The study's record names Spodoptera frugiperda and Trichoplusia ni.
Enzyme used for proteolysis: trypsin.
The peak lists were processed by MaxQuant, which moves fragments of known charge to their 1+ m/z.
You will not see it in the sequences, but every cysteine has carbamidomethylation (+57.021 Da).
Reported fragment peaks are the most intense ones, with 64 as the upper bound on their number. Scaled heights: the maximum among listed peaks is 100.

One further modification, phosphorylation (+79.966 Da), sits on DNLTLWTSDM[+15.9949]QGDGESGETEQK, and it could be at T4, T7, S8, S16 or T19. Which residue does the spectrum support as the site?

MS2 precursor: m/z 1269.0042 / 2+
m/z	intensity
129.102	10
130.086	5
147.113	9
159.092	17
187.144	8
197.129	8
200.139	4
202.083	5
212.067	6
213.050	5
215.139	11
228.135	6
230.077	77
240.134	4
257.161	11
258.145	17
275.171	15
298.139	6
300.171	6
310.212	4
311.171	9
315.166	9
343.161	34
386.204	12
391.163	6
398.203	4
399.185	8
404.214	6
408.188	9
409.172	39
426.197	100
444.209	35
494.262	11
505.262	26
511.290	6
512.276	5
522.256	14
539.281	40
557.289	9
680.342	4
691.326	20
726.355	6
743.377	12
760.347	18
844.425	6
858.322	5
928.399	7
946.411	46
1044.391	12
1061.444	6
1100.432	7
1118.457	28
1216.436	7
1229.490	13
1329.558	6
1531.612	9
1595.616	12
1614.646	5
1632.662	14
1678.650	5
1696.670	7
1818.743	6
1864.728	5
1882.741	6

S16 bears the modification, and the peptide is DNLTLWTSDM[+15.9949]QGDGES[+79.9663]GETEQK. On the basis of y4 at 505.262 and y6 at 691.326, the site that fits is S16, not T19. When tested against y7 at 858.322, y9 at 1044.391 and y11 at 1216.436, the placement at S16 holds and the placement at S8 does not. Judged by b7 at 844.425, y9 at 1044.391 and y11 at 1216.436, the fit is to S16 and not to T7.

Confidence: 99%
Annotated peaks: b4-H2O 426.197, b2 230.077, y9-H3PO4 946.411, b5-H2O 539.281, b4 444.209, b3 343.161, y11-H3PO4 1118.457, y4 505.262, y6 691.326, y7-H3PO4 760.347, y2-NH3 258.145, imm. W 159.092, y2 275.171, y15-H3PO4 1595.616, y3-H2O 386.204, y9 1044.391, b6 743.377, int. LT 215.139, y2-H2O 257.161, y1-H2O 129.102, y1 147.113, b5 557.289, a3 315.166, int. LT-H2O 197.129, int. LT-CO 187.144, y11 1216.436, y16-H3PO4 1696.670, y10-H3PO4 1061.444, y17-H3PO4 1882.741, b2-H2O 212.067, y3 404.214, int. NL 228.135, b7 844.425, int. LW 300.171, a2 202.083, b2-NH3 213.050, y1-NH3 130.086, y7 858.322, int. NL-CO 200.139